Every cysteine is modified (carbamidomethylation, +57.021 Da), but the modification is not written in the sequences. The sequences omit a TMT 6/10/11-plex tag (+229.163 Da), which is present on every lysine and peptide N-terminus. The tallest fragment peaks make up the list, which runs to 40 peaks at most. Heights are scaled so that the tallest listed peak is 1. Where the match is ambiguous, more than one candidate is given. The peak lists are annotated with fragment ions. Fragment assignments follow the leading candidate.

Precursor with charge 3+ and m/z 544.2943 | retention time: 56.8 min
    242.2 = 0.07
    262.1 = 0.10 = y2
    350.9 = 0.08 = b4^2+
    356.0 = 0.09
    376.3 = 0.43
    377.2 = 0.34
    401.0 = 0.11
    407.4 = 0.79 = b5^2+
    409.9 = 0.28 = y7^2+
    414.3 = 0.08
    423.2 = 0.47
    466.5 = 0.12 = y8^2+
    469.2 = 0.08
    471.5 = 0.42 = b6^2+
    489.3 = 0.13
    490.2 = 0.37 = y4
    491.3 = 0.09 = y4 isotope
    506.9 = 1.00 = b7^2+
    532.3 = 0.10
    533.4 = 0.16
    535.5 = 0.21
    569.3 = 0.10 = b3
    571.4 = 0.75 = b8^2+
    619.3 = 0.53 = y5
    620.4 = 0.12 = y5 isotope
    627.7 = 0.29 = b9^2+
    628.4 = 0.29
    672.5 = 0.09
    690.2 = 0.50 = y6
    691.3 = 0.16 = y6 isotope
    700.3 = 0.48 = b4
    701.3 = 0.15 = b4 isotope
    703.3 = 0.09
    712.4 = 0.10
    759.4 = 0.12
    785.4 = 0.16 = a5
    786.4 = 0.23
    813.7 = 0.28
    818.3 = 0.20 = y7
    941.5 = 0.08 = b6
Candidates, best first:
#1 IPEMLQAEIDSR, probability 0.99
Calculated monoisotopic mass: 1629.8599 Da; Precursor error: +0.7 ppm; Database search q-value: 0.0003; Protein match: Rho guanine nucleotide exchange factor 11 (ARHGEF11, O15085); Protein positions: 379-390; Organism: Homo sapiens; Measured neutral mass: 1629.861 Da; Stretches of unproven order: I1-E3, S11-R12

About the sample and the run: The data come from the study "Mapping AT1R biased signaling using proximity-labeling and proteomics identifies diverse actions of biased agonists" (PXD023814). Sample from Homo sapiens. Conditions of this sample: material: cells (streptavidin-enriched proximity-labeled proteins); genotype: doxycycline-inducible AT1R-APEX overexpression; extract: biotin-streptavidin enrichment; method: TMT multiplexed labeling, Orbitrap. The peptides come from proteins digested with trypsin. Fragmentation mode: CID. Fragment masses are of low resolution, good to about 0.5 m/z.